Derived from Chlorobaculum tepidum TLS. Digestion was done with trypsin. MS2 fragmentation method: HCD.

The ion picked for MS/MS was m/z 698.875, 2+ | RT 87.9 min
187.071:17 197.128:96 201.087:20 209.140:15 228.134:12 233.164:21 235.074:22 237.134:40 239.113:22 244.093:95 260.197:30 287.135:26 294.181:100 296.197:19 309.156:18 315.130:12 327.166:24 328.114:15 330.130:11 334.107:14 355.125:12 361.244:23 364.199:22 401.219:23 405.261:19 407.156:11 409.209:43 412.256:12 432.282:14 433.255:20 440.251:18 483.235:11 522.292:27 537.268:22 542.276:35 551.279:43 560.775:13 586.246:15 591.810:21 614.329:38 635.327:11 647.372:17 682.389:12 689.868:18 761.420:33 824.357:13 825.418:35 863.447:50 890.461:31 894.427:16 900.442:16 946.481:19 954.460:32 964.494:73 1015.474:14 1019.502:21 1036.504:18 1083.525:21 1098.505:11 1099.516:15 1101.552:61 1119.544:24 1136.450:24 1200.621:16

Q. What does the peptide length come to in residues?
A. A total of 14 residues.

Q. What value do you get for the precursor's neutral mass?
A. A neutral mass of 1395.735 Da follows from (m/z − 1.00728) × 2.

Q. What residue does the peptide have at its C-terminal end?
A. K, that is, lysine.

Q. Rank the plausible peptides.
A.
1. PVVHTSESGAATLK: 0.99

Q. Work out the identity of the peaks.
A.
m/z 197.128: b2
m/z 964.494: y10
m/z 1101.552: y11
m/z 863.447: y9
m/z 551.279: y11++
m/z 542.276: y11-H2O++
m/z 260.197: y2
m/z 287.135: int. SGAA
m/z 1119.544: b12-H2O
m/z 361.244: y3
m/z 591.810: y12-H2O++
m/z 433.255: b4
m/z 946.481: y10-H2O
m/z 296.197: b3
m/z 405.261: a4
m/z 689.868: precursor-H2O++
m/z 1036.504: b11
m/z 647.372: y7
m/z 1200.621: y12
m/z 894.427: b9
m/z 432.282: y4
m/z 483.235: b10++

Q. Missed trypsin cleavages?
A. None present.

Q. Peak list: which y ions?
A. y2, y3, y4, y7, y9, y10, y11 and y12.